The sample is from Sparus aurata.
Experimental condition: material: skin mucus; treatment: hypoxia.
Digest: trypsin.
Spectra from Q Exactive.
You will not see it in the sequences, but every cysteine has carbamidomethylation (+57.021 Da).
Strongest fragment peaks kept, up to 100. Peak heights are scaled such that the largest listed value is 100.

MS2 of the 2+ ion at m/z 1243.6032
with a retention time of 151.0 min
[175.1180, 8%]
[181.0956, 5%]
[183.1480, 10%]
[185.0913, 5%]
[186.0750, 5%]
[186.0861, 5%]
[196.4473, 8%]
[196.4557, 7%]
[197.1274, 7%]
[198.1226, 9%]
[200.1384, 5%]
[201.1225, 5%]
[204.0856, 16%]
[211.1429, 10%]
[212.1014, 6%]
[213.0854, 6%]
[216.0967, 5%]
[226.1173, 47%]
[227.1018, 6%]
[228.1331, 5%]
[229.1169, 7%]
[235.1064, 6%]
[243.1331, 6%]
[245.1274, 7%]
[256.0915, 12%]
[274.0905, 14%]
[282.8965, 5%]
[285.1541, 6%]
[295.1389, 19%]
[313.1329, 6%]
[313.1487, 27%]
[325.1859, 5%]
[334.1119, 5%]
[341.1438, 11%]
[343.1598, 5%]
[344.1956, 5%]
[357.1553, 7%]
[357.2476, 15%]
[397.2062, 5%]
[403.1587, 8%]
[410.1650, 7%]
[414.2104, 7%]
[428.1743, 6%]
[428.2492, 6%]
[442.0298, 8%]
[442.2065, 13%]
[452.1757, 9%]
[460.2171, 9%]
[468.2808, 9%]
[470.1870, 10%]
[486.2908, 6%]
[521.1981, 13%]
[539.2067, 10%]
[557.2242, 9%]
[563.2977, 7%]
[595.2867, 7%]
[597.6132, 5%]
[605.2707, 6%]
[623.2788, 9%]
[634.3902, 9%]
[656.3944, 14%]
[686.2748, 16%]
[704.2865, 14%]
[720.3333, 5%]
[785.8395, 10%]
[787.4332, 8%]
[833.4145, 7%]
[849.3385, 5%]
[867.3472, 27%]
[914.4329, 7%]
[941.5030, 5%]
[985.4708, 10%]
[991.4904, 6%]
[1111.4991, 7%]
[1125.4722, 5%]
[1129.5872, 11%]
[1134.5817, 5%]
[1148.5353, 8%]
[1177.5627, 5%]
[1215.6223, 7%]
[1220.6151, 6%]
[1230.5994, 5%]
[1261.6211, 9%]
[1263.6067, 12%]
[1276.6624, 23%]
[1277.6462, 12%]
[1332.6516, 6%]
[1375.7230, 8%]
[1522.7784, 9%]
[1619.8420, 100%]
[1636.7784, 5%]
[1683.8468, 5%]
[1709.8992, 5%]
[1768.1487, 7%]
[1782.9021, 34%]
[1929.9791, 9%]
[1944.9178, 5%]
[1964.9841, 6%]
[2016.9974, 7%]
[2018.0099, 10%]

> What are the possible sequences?
EDPQSFYPFVFNDIMGLEPIK, 0.99

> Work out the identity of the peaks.
295.1389 = internal-PQS-H2O, 313.1487 = internal-PQS, 341.1438 = internal-DPQ, 343.1598 = internal-NDI, 344.1956 = internal-PFV, 357.2476 = y3, 397.2062 = internal-GLEP, 428.1743 = internal-DPQS, 452.1757 = b4-H2O, 460.2171 = internal-PQSF, 468.2808 = y4-H2O, 470.1870 = b4, 486.2908 = y4, 539.2067 = b5-H2O, 557.2242 = b5, 623.2788 = internal-PQSFY, 656.3944 = y6, 686.2748 = b6-H2O, 704.2865 = b6, 720.3333 = internal-PQSFYP, 787.4332 = y7, 849.3385 = b7-H2O, 867.3472 = b7, 1129.5872 = y10, 1276.6624 = y11, 1375.7230 = y12, 1522.7784 = y13, 1619.8420 = y14, 1782.9021 = y15, 1929.9791 = y16, 2016.9974 = y17, 2018.0099 = y17 M+1

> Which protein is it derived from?
Interferon-induced protein 44-like (LOC115574114, A0A671TXC7), residues 81 to 101.